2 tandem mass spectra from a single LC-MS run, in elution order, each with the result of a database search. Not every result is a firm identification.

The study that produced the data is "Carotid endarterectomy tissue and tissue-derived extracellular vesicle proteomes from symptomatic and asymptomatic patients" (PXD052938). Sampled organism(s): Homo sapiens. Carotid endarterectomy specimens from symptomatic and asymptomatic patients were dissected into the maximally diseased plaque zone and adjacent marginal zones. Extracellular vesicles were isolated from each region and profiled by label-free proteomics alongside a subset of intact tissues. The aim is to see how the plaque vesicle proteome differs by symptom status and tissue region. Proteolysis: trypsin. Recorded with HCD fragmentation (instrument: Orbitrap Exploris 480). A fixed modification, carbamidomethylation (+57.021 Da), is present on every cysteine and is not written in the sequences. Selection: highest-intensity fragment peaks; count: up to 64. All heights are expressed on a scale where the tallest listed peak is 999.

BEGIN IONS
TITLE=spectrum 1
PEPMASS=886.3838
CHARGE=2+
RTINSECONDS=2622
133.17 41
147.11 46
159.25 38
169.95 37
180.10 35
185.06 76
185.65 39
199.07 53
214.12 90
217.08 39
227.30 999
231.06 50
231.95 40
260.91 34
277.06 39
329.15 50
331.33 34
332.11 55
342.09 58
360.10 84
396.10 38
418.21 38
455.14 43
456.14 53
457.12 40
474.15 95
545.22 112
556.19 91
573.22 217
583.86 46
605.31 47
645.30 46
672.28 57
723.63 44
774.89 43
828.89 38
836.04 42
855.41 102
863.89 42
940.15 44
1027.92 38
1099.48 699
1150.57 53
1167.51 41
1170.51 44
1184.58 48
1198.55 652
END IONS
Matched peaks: -
Ranked matches: none found
Observed mass: 1770.753 Da

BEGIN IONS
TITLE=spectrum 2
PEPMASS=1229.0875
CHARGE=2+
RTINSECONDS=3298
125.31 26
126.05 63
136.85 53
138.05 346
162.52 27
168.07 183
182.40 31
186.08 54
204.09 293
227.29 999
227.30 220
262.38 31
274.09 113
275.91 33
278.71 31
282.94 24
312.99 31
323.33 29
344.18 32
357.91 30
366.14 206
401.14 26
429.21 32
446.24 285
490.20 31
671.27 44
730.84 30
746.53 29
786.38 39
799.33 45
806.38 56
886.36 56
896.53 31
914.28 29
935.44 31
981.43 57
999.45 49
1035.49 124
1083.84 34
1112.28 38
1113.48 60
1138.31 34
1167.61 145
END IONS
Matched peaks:
429.21,y4-NH3
446.24,y4
490.20,b5-H2O
671.27,b6
799.33,b7
806.38,y7
886.36,b8
981.43,b9-H2O
999.45,b9
1035.49,y9
1113.48,b10
1167.61,y11-CH4SO
Ranked matches:
1. FSDASYQSINIPVTQNM[+15.9949]VPSSR [probable, 90%]
Calculated monoisotopic mass: 2456.1642 Da
Precursor mass error: -1.5 ppm
Observed mass: 2456.160 Da